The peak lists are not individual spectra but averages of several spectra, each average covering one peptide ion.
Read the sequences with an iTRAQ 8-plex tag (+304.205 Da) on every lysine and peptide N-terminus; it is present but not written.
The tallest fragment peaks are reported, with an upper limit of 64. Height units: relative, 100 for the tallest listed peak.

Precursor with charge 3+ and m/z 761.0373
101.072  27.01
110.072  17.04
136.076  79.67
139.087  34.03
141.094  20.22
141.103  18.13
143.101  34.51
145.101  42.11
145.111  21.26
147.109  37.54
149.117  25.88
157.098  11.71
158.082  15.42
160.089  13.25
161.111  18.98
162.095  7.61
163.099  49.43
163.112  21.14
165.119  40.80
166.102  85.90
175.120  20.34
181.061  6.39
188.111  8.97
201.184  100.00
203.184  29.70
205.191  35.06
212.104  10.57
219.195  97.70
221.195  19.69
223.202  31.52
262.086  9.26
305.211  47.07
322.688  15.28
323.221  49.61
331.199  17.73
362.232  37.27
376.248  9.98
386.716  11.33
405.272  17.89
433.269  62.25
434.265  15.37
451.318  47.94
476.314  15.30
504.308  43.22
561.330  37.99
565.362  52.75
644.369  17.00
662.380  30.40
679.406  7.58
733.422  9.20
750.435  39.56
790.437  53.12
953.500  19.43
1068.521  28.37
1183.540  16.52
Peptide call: GAAGTQYDDSNM[Oxidation]GQNK, probability 99%
Theoretical neutral mass: 2280.0902 Da | Backbone bonds with an ion: 12 of 15 | From protein: Outer membrane protein TolC (tolC, P02930) | Stretches of unproven order: S10-M12, G13-Q14
Fragment ions:
101.072  27.01 imm. Q
110.072  17.04 n/a
136.076  79.67 imm. Y
139.087  34.03 n/a
141.094  20.22 n/a
141.103  18.13 n/a
143.101  34.51 n/a
145.101  42.11 n/a
145.111  21.26 n/a
147.109  37.54 n/a
149.117  25.88 n/a
157.098  11.71 n/a
158.082  15.42 n/a
160.089  13.25 n/a
161.111  18.98 n/a
162.095  7.61 n/a
163.099  49.43 n/a
163.112  21.14 n/a
165.119  40.80 n/a
166.102  85.90 n/a
175.120  20.34 n/a
181.061  6.39 n/a
188.111  8.97 n/a
201.184  100.00 n/a
203.184  29.70 n/a
205.191  35.06 n/a
212.104  10.57 n/a
219.195  97.70 n/a
221.195  19.69 n/a
223.202  31.52 n/a
262.086  9.26 n/a
305.211  47.07 whole tag
322.688  15.28 n/a
323.221  49.61 n/a
331.199  17.73 n/a
362.232  37.27 b(1)
376.248  9.98 n/a
386.716  11.33 n/a
405.272  17.89 a(2)
433.269  62.25 b(2)
434.265  15.37 b(2) iso1
451.318  47.94 y(1)
476.314  15.30 a(3)
504.308  43.22 b(3)
561.330  37.99 b(4)
565.362  52.75 y(2)
644.369  17.00 b(5)-H2O
662.380  30.40 b(5)
679.406  7.58 n/a
733.422  9.20 y(4)-NH3
750.435  39.56 y(4)
790.437  53.12 b(6)
953.500  19.43 b(7)
1068.521  28.37 b(8)
1183.540  16.52 b(9)

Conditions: Species of origin: Escherichia coli. Tandem mass spectra were obtained by HCD.